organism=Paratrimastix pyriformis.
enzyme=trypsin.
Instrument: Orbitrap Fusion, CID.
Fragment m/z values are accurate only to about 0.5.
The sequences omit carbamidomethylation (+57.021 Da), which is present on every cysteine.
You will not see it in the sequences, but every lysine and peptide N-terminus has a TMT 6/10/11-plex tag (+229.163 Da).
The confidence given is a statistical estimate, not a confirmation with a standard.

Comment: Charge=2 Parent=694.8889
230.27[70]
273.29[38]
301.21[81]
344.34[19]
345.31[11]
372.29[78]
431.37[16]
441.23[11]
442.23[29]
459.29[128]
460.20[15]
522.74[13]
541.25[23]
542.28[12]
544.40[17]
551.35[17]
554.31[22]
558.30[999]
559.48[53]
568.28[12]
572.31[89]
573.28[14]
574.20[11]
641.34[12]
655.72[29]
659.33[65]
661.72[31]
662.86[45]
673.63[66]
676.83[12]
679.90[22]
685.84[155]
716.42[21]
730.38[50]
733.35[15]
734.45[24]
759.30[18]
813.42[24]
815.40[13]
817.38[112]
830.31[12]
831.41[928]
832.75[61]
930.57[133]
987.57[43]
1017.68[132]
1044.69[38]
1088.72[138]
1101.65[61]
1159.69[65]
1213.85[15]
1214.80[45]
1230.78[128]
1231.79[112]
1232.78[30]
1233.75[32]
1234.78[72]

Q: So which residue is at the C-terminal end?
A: R, arginine.

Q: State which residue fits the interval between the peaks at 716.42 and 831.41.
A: The step is 114.99; aspartate (D) has residue mass 115.03 and matches it.

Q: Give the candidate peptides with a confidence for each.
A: AASLSGDVGGGLR [firm]

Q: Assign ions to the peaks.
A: 558.30 [y6] | 730.38 [y8] | 817.38 [y9] | 1017.68 [y11] | 1088.72 [y12] | 301.21 [b1] | 372.29 [b2] | 572.31 [b4] | 659.33 [b5] | 716.42 [b6] | 831.41 [b7] | 987.57 [b9] | 1044.69 [b10] | 1101.65 [b11] | 1214.80 [b12] | 541.25 [y6-NH3] | 554.31 [b4-H2O] | 813.42 [b7-H2O] | 273.29 [a1] | 459.29 [y5 or b3] | 930.57 [y10 or b8] | 685.84 [precursor-H2O^2] | 559.48 [y6+i] | 573.28 [b4+i]

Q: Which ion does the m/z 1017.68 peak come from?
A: The identity of the m/z 1017.68 peak is y11: the last 11 residues (SLSGDVGGGLR), charge 1+.

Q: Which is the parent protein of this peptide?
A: Syntaxin 16 (PAPYR_8240, A0ABQ8UCJ2), residues 464 to 476.

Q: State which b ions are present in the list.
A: b1, b2, b4, b5, b6, b7, b9, b10, b11 and b12.